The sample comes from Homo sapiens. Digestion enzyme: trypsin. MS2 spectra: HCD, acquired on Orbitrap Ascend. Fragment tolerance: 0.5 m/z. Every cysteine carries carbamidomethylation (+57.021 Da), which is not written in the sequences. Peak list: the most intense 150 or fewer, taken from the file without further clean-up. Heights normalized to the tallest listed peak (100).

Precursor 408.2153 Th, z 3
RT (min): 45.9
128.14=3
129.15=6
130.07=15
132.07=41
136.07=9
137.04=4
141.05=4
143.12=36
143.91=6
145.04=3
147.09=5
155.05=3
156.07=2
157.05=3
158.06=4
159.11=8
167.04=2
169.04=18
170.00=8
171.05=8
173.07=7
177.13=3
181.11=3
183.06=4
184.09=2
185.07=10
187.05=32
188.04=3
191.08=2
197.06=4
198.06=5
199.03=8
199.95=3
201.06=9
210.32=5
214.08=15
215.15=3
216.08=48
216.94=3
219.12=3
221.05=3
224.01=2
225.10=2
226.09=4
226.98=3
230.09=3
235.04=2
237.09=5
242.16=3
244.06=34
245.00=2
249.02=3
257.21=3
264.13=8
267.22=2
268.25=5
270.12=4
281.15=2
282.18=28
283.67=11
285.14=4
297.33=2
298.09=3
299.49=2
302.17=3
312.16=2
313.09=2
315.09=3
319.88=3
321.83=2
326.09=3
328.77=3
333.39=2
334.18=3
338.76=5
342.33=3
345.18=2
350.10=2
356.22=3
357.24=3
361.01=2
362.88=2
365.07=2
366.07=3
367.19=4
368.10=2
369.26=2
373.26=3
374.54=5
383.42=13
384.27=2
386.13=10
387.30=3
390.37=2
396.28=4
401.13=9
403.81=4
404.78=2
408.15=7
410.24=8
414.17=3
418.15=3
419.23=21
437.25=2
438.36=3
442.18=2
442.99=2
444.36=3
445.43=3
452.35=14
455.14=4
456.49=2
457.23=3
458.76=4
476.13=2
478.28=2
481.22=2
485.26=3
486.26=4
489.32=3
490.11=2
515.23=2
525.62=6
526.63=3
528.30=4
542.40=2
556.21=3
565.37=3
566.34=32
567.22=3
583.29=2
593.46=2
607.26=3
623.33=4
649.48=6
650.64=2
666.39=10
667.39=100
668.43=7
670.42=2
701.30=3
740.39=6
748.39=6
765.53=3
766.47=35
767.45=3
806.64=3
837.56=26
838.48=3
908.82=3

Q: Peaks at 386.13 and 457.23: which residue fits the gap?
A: It works out to 71.10, which fits alanine (A) (residue mass 71.04).

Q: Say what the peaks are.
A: 159.11 imm W, 185.07 y1, 216.08 a2, 244.06 b2, 282.18 y2, 283.67 y4++, 386.13 b4, 387.30 b4 M+1, 401.13 y3-H2O, 410.24 y7-H2O++, 419.23 y3, 457.23 b5, 566.34 y4, 567.22 y4 M+1, 667.39 y5, 668.43 y5 M+1, 766.47 y6, 767.45 y6 M+1, 837.56 y7, 838.48 y7 M+1

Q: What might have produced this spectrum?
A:
* GWAAAVTFHPR(+10.01) (confidence 99%)

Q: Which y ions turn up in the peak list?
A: y1, y2, y3, y4, y5, y6 and y7.

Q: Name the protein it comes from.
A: Phosphoribosylformylglycinamidine synthase (PFAS, O15067), residues 1128 to 1138.

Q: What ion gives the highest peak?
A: Assignment for m/z 667.39: y5, i.e. the last 5 residues (TFHPR), charge 1+.

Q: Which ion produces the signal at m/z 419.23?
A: m/z 419.23: y3, the last 3 residues (HPR), charge 1+.